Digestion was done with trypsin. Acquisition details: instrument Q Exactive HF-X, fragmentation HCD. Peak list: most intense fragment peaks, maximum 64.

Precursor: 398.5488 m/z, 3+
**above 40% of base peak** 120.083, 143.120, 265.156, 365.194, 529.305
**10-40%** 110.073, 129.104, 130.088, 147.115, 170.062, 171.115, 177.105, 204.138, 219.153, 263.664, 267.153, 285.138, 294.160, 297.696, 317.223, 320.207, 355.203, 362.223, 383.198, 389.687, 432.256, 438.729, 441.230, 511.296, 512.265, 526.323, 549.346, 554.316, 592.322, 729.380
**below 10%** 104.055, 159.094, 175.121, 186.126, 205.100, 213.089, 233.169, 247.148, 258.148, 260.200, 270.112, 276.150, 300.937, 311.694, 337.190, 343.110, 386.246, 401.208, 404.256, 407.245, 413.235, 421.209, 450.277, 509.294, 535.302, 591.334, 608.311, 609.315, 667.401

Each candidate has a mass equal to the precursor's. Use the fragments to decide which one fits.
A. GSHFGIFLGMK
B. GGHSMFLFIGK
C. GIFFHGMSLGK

C, i.e. GIFFHGMSLGK. Matched b and y fragment ions: 1 for A, 3 for B and 10 for C.

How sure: confident
Interpreted peaks: imm. M at 104.06; imm. H at 110.07; imm. F at 120.08; y1-H2O at 129.10; y1-NH3 at 130.09; a2 at 143.12; y1 at 147.12; b2 at 171.12; y2-H2O at 186.13; y2 at 204.14; internal SLG at 258.15; internal FH at 285.14; y3 at 317.22; y7(2+) at 365.19; y4-H2O at 386.25; y4 at 404.26; y8(2+) at 438.73; y9(2+) at 512.27; y5 at 535.30; y6 at 592.32; y7 at 729.38